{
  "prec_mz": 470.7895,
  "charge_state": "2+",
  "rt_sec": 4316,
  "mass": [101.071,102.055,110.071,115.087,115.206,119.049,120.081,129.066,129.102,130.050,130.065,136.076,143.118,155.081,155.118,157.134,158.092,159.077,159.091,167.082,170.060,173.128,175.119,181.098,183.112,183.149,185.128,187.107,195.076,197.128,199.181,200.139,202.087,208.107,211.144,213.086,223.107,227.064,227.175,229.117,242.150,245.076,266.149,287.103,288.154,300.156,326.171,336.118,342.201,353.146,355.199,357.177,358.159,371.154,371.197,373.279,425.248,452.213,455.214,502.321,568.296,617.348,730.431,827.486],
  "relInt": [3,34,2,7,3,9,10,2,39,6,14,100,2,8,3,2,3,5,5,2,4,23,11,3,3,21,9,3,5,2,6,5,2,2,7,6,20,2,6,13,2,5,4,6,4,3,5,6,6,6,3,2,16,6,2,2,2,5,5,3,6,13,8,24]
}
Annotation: 373.279 is y3; 502.321 is y4; 617.348 is y5; 730.431 is y6; 827.486 is y7; 211.144 is b2; 568.296 is b5; 129.102 is y1-H2O; 183.149 is a2; 102.055 is imm E
Matches:
  LPIDELIK	high
Mods: none | Chemical formula: C44H77N9O13 | Matched intensity: 29% | Backbone bonds with an ion: 5 of 7 | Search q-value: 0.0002 | Protein: NAD(FAD)-utilizing dehydrogenase (BG04_1835, A0A0B6AGW2) | Residues: 55-62 | Species: Priestia megaterium | Precursor neutral mass: 939.564 Da

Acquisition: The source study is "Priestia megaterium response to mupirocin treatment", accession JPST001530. The specimen is from Priestia megaterium NBRC 15308 = ATCC 14581. Conditions of this sample: strain: NBRC 15308 (ATCC 14581). Protease used: trypsin. MS/MS acquired on Q Exactive.